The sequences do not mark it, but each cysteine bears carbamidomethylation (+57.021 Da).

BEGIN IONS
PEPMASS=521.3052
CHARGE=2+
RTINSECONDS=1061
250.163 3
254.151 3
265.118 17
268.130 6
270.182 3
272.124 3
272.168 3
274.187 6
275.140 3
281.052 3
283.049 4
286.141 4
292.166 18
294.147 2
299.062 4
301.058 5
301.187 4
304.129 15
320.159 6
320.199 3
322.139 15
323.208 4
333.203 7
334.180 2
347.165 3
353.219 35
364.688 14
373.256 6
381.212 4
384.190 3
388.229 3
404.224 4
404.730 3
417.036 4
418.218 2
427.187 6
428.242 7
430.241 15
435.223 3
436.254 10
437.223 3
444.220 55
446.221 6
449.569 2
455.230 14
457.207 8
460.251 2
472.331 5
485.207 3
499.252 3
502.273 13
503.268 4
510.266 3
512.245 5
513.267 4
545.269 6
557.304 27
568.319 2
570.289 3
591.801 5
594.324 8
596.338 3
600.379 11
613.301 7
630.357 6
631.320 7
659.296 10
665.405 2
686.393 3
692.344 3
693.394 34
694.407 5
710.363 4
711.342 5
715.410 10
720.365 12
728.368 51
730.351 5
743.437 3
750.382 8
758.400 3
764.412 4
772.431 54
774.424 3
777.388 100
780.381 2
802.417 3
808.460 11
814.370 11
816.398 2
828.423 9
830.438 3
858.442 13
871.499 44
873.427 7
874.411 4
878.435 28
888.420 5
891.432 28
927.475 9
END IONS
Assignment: AVVGDQVVVR, 0.99
Molecular formula: C45H80N14O14; Precursor mass error: -1.9 ppm; Bond coverage: 7 of 9; Protein: Dihydrolipoamide acetyltransferase component of pyruvate dehydrogenase complex (MXAN_4217, Q1D4N1); Species: Myxococcus xanthus; Observed mass: 1040.596 Da; Cleavage: one end was not made by the enzyme
Matched peaks: b3 270.182, y2 274.187, y3 373.256, y8(2+) 436.254, y4 472.331, b6 570.289, y5 600.379, y6 715.410, y7 772.431, y8 871.499

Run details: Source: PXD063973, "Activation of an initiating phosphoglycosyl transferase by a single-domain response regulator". The sample is from Myxococcus xanthus DK 1622. Conditions of this sample: strain: DK1622 background; material: cells. Proteolysis was carried out with trypsin. The instrument was Orbitrap Exploris 480, and the fragmentation method was HCD.